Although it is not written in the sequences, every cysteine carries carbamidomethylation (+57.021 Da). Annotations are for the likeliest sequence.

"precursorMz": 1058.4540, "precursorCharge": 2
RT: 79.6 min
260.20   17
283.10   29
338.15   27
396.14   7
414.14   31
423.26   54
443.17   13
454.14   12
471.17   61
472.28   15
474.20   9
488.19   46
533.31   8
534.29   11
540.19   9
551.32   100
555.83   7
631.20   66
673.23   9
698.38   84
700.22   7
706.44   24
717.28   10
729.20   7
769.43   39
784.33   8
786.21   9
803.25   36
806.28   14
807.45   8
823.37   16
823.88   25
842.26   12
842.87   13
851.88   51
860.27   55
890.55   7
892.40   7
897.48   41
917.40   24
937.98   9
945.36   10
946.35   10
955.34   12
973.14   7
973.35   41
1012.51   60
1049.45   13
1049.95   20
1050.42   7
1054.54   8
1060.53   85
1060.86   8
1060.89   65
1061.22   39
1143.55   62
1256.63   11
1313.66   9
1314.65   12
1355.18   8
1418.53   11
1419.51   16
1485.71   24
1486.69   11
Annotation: 631.20 -> b6; 471.17 -> b5; 423.26 -> y3; 851.88 -> y15^2+; 414.14 -> b4; 283.10 -> b3; 1485.71 -> y13; 917.40 -> y16^2+; 1049.95 -> p-H2O^2+ 13C; 260.20 -> y2; 823.37 -> y14^2+; 443.17 -> a5; 1049.45 -> p-H2O^2+; 842.87 -> y15-H2O^2+; 842.26 -> b9-NH3; 1314.65 -> y11; 454.14 -> b5-NH3; 955.34 -> b10-NH3; 534.29 -> y4-H2O; 396.14 -> b4-H2O
Suggested sequence: [Gln->pyro-Glu]-QGNMGCNGGLMDQAFEYIK
Confidence: fairly high, 90%
Next best: none
Mods: cyclisation to pyroglutamate on the N-terminus
Monoisotopic mass: 2114.8860 Da
Precursor error: +3.5 ppm
Bonds covered: 7 of 18
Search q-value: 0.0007
Neutral mass: 2114.893 Da
Order taken from the database: Q1-N3, N7-G8, G9-E16, I18-K19

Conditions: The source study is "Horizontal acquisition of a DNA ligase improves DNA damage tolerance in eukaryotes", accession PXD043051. Source species: Adineta vaga. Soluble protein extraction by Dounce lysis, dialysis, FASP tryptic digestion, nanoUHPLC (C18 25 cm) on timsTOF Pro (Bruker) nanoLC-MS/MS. The sample: material: whole animal soluble protein extract. The peptides come from proteins digested with trypsin. Instrument: timsTOF Pro.